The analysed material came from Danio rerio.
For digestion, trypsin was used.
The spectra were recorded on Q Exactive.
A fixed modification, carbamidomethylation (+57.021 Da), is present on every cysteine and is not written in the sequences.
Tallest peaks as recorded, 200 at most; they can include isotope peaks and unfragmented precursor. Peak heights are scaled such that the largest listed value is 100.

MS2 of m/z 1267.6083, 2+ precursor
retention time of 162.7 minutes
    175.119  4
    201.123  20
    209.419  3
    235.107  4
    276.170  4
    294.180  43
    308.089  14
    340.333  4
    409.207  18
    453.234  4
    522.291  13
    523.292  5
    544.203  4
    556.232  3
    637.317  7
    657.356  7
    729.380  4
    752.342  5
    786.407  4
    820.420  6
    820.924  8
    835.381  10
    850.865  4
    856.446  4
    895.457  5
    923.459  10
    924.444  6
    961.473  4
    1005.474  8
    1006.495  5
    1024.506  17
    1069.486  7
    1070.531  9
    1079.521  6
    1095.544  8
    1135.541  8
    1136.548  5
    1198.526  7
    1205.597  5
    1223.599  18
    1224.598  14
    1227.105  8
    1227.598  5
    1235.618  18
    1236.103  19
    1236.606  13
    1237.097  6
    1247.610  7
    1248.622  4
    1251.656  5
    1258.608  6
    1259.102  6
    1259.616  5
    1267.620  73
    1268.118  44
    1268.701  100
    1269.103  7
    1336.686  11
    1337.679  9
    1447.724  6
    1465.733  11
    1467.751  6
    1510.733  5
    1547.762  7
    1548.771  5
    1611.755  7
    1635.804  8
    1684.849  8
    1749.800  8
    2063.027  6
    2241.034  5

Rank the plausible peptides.
TVLSANAEHTAQIEGLM[+15.9949]DDIDFK
Conf.: firm, 99%

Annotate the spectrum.
294.18: y2; 409.21: y3; 522.29: y4; 637.32: y5; 752.34: y6; 1069.49: y9; 1198.53: y10; 1611.76: y14; 201.12: b2; 657.36: b7; 786.41: b8; 923.46: b9; 1024.51: b10; 1095.54: b11; 1223.60: b12; 1336.69: b13; 1465.73: b14; 2241.03: b21; 276.17: y2-18; 835.38: y7-64; 1247.61: y11-64; 1547.76: y14-64; 1006.50: b10-18; 1205.60: b12-18; 1447.72: b14-18; 895.46: a9; 1258.61: precursor-18(2+); 523.29: y4 isotope; 1224.60: b12 isotope; 1248.62: y11-64 isotope; 1259.10: precursor-18(2+) isotope; 1337.68: b13 isotope; 1548.77: y14-64 isotope

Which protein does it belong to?
Hypoxia up-regulated protein 1 (hyou1, Q7ZUW2), residues 308 to 330.

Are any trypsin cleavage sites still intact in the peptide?
No missed cleavages.